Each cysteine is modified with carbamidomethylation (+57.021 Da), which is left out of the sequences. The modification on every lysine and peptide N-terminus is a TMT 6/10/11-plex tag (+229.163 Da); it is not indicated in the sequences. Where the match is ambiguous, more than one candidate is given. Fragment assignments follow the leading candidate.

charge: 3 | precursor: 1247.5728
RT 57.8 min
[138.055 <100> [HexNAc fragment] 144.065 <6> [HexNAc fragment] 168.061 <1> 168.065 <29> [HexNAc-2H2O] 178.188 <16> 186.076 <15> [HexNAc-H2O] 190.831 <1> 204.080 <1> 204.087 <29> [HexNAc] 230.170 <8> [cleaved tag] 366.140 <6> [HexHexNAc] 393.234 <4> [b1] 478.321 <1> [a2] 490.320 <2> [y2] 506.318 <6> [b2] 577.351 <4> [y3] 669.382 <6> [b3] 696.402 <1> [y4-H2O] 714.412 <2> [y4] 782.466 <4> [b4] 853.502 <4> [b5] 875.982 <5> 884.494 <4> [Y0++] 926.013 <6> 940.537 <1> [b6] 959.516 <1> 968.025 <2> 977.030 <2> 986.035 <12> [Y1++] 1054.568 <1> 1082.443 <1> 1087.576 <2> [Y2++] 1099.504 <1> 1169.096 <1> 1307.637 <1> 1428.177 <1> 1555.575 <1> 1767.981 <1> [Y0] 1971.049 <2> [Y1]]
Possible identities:
  YLYLASNHSNK plus an N-glycan near 1972 Da; its composition is open, taking the precursor as the M+1 isotope peak - fairly confident

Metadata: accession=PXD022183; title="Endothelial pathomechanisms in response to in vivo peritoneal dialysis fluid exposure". The sample was sourced from Homo sapiens. The study examines how exposure to conventional glucose-based peritoneal dialysis fluid changes the proteome of peritoneal vascular endothelium. Omental arterioles were micro-dissected from biopsies of children on peritoneal dialysis and of age-matched controls with normal renal function, then compared by TMT multiplexed proteomics; a parallel in vitro endothelial cell model tested dialysis fluid with and without alanyl-glutamine. Proteins were digested with trypsin. The spectra come from Q Exactive, and fragmentation was by HCD.